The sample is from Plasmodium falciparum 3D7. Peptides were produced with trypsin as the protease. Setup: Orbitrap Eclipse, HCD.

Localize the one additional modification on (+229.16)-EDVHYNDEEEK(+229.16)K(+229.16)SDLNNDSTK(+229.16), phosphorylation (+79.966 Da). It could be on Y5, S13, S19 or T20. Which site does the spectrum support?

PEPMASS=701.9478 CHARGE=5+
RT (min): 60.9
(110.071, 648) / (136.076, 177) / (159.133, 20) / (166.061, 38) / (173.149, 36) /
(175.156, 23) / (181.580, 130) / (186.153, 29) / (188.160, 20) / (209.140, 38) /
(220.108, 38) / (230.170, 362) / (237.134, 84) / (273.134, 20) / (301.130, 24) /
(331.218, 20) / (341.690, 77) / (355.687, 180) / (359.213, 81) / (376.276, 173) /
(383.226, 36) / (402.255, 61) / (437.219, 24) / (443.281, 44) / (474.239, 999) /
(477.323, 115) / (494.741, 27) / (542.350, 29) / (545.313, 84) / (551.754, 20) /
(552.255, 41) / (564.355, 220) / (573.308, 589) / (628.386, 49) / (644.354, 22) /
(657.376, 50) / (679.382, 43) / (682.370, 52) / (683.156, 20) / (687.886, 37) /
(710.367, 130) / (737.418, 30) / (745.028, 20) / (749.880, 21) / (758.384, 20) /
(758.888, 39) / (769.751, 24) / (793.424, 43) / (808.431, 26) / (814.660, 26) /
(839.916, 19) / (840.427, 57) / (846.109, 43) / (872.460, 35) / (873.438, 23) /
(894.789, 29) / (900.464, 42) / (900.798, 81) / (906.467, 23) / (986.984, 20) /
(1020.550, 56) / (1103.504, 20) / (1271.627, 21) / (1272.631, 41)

Checked against y3 at 564.355, y4 at 679.382 and y7 at 1020.550: S13 fits, no fit for S19. Judged by y2 at 477.323, y3 at 564.355 and y7 at 1020.550, the fit is to S13 and not to T20. Evidence: b5^2 at 437.219, y15^3 at 840.427 and b5 at 873.438. Fits S13. Does not fit Y5. The site is S13, and the peptide is written (+229.16)-EDVHYNDEEEK(+229.16)K(+229.16)S(+79.97)DLNNDSTK(+229.16).

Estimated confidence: confident
Marked peaks: 110.071 imm(H); 136.076 imm(Y); 209.140 internal-VH-CO; 230.170 cleaved tag; 237.134 internal-VH; 273.134 internal-HY-CO; 301.130 internal-HY; 331.218 a1; 355.687 b4^2; 359.213 b1; 376.276 y1; 437.219 b5^2; 474.239 b2; 477.323 y2; 545.313 a3; 551.754 b7^2; 564.355 y3; 573.308 b3; 679.382 y4; 682.370 a4; 710.367 b4; 793.424 y5; 840.427 y15^3; 873.438 b5; 1020.550 y7